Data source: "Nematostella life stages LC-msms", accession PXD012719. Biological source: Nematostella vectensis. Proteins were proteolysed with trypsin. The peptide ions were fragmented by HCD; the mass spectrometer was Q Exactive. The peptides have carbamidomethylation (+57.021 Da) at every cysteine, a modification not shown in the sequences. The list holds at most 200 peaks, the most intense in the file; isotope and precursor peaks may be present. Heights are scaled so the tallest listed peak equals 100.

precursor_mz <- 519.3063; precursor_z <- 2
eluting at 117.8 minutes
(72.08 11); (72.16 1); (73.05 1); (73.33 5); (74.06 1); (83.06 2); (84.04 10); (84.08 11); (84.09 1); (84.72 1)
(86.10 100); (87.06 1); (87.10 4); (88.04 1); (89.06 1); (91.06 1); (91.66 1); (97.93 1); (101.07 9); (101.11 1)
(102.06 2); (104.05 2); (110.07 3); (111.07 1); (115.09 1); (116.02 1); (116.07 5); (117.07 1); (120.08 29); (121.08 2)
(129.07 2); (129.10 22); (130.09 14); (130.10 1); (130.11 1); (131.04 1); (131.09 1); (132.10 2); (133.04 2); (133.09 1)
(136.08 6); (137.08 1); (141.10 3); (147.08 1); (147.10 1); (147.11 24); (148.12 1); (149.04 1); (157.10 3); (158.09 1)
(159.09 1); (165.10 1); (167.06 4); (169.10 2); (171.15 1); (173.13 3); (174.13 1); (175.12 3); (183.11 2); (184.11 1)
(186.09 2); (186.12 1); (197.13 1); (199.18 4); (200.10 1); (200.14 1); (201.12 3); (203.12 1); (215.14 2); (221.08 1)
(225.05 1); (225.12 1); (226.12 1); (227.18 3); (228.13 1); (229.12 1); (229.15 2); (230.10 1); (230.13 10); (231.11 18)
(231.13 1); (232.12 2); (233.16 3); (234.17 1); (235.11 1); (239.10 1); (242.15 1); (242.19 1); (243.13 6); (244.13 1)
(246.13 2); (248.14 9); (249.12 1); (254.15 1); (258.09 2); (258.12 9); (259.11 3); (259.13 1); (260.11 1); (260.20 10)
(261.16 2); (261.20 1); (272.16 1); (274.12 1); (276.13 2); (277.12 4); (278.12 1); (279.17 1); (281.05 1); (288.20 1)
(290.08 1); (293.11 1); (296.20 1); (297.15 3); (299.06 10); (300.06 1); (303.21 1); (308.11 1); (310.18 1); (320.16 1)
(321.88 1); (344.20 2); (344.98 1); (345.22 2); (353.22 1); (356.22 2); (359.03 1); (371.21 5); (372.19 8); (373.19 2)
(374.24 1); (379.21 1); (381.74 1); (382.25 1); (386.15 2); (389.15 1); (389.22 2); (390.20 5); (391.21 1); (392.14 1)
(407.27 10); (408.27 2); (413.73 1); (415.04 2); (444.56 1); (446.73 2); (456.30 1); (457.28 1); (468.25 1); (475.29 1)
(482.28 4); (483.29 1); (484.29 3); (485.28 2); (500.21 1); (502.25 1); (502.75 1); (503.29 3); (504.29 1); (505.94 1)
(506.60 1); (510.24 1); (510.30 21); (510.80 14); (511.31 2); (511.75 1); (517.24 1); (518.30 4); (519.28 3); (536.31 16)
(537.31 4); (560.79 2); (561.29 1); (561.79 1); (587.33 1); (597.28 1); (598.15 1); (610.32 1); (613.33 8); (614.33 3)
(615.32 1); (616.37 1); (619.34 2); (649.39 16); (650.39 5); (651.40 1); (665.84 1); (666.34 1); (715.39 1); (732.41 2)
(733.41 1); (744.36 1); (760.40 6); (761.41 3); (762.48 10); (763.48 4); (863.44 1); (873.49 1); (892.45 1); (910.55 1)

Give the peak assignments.
86.10 Imm-L/I; 120.08 Imm-F; 147.11 y1; 129.10 y1-18; 510.30 prec-18(2+); 536.31 y4; 649.39 y5; 510.80 prec-18(2+) isotope; 130.09 y1-17; 84.08 Imm-K-17; 84.04 Imm-E-18; 407.27 y3; 260.20 y2; 762.48 y6; 248.14 a2; 101.07 a1; 258.12 b2-18; 372.19 b3-17; 613.33 b5-18; 243.13 internal LE; 760.40 b6-18; 390.20 internal LEF; 650.39 y5 isotope; 371.21 b3-18; 199.18 internal LL-28; 87.10 Imm-L/I isotope; 537.31 y4 isotope; 518.30 y4-18; 763.48 y6 isotope; 277.12 internal EF; 259.11 b2-17; 233.16 internal FL-28; 227.18 internal LL; 484.29 b4-18; 761.41 b6-18 isotope; 261.16 internal FL; 102.06 Imm-E; 276.13 b2; 408.27 y3 isotope; 356.22 internal LLE; 389.22 b3; 485.28 b4-17; 373.19 b3-17 isotope; 121.08 Imm-F isotope; 215.14 internal LE-28; 242.19 y2-18; 148.12 y1 isotope; 261.20 y2 isotope; 391.21 internal LEF isotope; 873.49 b7-18; 651.40 y5 2nd isotope; 249.12 internal EF-28; 381.74 y6(2+); 130.11 y1-18 isotope; 374.24 internal FLL; 234.17 internal FL-28 isotope; 101.11 Imm-K; 225.12 internal LE-18; 382.25 y6(2+) isotope; 278.12 internal EF isotope

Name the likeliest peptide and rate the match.
QFLLEFLK
Confidence in the match: confident, 99%

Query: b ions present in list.
b2 and b3.